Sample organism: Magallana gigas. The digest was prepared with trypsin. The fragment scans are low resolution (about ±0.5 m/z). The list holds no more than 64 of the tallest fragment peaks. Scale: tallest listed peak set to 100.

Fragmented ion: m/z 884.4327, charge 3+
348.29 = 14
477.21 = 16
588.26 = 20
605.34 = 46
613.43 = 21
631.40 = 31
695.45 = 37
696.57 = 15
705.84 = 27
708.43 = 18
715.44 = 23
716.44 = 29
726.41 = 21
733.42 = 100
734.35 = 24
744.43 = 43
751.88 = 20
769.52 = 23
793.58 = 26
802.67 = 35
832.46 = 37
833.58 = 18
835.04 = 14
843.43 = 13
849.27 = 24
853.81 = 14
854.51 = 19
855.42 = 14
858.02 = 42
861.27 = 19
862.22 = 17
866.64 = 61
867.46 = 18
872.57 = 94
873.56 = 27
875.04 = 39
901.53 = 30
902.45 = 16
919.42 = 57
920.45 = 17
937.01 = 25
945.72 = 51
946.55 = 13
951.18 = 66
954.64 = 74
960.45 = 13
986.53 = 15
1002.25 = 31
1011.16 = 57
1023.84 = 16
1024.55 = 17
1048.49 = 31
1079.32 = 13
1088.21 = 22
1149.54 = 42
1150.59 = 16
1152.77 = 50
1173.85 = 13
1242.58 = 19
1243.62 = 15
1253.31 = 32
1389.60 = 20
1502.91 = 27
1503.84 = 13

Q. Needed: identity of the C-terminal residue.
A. Lysine, i.e. K.

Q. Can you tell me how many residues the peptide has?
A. Its length is 23 residues.

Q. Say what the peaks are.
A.
348.29 y3
477.21 y4
605.34 y5
733.42 y6
832.46 y7
919.42 y8
1048.49 y9
1149.54 y10
705.84 y12(2+)
769.52 y13(2+)
954.64 y16(2+)
1011.16 y17(2+)
631.40 b6
744.43 b7
872.57 b8
986.53 b9
1242.58 b11
1389.60 b12
695.45 b12(2+)
1502.91 b13
751.88 b13(2+)
802.67 b14(2+)
960.45 b17(2+)
1088.21 b19(2+)
1152.77 b20(2+)
1253.31 b22(2+)
588.26 y5-NH3
715.44 y6-H2O
726.41 b7-H2O
854.51 b8-H2O
793.58 b14-H2O(2+)
858.02 b15-H2O(2+)
951.18 b17-H2O(2+)
1079.32 b19-H2O(2+)
716.44 a7 or y6-NH3
901.53 b16-H2O(2+) or y8-H2O
734.35 y6 M+1
873.56 b8 M+1
920.45 y8 M+1
1150.59 y10 M+1
1243.62 b11 M+1
1503.84 b13 M+1

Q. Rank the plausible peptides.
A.
#1 SSLDDLLQNQQFLTESVQQENSK (very strong)

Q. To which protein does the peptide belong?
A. Biogenesis of lysosome-related organelles complex 1 subunit 6 (CGI_10024872, K1QYC4), residues 80 to 102 (shared; other genes: 1).

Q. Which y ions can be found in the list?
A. y3, y4, y5, y6, y7, y8, y9, y10, y12, y13, y16 and y17.

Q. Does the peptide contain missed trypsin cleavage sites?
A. Zero missed sites.

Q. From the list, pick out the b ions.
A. b6, b7, b8, b9, b11, b12, b13, b14, b17, b19, b20 and b22.